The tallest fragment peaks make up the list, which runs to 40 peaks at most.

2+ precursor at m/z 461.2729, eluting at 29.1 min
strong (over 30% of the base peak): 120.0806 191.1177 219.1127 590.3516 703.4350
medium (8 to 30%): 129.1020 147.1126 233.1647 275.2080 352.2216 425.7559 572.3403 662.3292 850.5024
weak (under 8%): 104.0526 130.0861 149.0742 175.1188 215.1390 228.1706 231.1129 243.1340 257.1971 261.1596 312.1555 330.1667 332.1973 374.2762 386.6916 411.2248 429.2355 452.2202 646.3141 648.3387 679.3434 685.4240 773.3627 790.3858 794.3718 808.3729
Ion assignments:
ion	m/z
y1 +K	147.1126
y2 +K	275.2080
y3 +V	374.2762
y5 +ES	590.3516
y6 +L	703.4350
y6++	352.2216
y7 +F	850.5024
y7++	425.7559
b2 +AF	219.1127
b3 +L	332.1973
y1-H2O	129.1020
y1-NH3	130.0861
y2-H2O	257.1971
y5-H2O	572.3403
y6-H2O	685.4240
a2	191.1177
int LE-CO	215.1390
int VK	228.1706
int FL-CO	233.1647
int LE	243.1340
int FL	261.1596
int LES-H2O	312.1555
int LES	330.1667
int LESV	429.2355
F immonium	120.0806
Candidates:
- AFLESVKK [99%]
Intensity explained: 87%
Bonds covered: 6 of 7
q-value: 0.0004
Protein match: Peripherin-2 (PRPH2, P23942)
Position in protein: 318-325
Protein's organism: Homo sapiens
Precursor neutral mass: 920.531 Da
Stretches of unproven order: E4-S5

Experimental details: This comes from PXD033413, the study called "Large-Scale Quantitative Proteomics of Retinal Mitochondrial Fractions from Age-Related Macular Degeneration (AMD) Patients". Sample: Homo sapiens. Proteolysis was carried out with trypsin. Tandem mass spectra were obtained on Orbitrap Fusion Lumos.